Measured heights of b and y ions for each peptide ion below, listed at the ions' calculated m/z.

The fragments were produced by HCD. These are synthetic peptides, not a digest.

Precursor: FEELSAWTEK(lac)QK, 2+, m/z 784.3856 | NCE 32
277.12 | 100 <b2>
406.16 | 76 <b3>
1049.53 | 72 <y8>
891.46 | 57 <y6>
962.49 | 53 <y7>
147.11 | 47 <y1>
275.17 | 32 <y2>
705.38 | 27 <y5>
475.29 | 13 <y3>
1291.65 | 12 <y10>
964.44 | 11 <b8>
677.31 | 9 <b6>
1162.61 | 8 <y9>
647.30 | 8 <b10^2>
519.24 | 7 <b4>
863.39 | 6 <b7>
1420.70 | 3 <y11>

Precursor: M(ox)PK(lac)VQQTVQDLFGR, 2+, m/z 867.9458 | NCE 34
1191.61 | 100 <y10>
1290.68 | 89 <y11>
1063.55 | 47 <y9>
445.21 | 47 <b3>
935.49 | 47 <y8>
492.29 | 39 <y4>
834.45 | 25 <y7>
735.38 | 24 <y6>
1490.80 | 18 <y12>
379.21 | 17 <y3>
544.28 | 17 <b4>
232.14 | 16 <y2>
607.32 | 16 <y5>
794.43 | 14 <y13^2>
175.12 | 11 <y1>
1587.85 | 7 <y13>
672.34 | 4 <b5>
245.10 | 4 <b2>
800.40 | 2 <b6>
901.44 | 1 <b7>

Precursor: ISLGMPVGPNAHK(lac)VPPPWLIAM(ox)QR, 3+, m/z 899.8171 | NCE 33
1224.66 | 100 <y10>
1098.59 | 42 <y19^2>
564.31 | 37 <y9^2>
612.83 | 30 <y10^2>
175.12 | 28 <y1>
201.12 | 23 <b2>
1030.55 | 20 <y8>
1473.79 | 20 <b14>
1323.72 | 18 <y11>
371.23 | 17 <b4>
1127.60 | 17 <y9>
933.50 | 11 <y7>
747.42 | 10 <y6>
521.25 | 10 <y4>
502.27 | 10 <b5>
515.78 | 9 <y8^2>
852.46 | 9 <b9>
1523.84 | 8 <y12>
314.21 | 6 <b3>

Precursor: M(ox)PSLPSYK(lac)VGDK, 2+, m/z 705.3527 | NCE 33
965.49 | 100 <y8>
147.11 | 41 <y1>
245.10 | 33 <b2>
1078.58 | 19 <y9>
483.25 | 18 <y8^2>
868.44 | 14 <y7>
418.23 | 12 <y4>
618.35 | 11 <y5>
1165.61 | 10 <y10>
319.16 | 10 <y3>
332.13 | 9 <b3>
445.21 | 9 <b4>
781.41 | 7 <y6>
539.79 | 6 <y9^2>

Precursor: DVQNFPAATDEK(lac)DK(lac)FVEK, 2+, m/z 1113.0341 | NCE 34
1382.67 | 100 <y10>
147.11 | 73 <y1>
215.10 | 33 <b2>
457.20 | 27 <b4>
604.27 | 27 <b5>
722.41 | 26 <y5>
343.16 | 25 <b3>
1621.80 | 21 <y13>
375.22 | 13 <y3>
522.29 | 12 <y4>
1037.55 | 9 <y7>
276.16 | 8 <y2>
1166.59 | 7 <y8>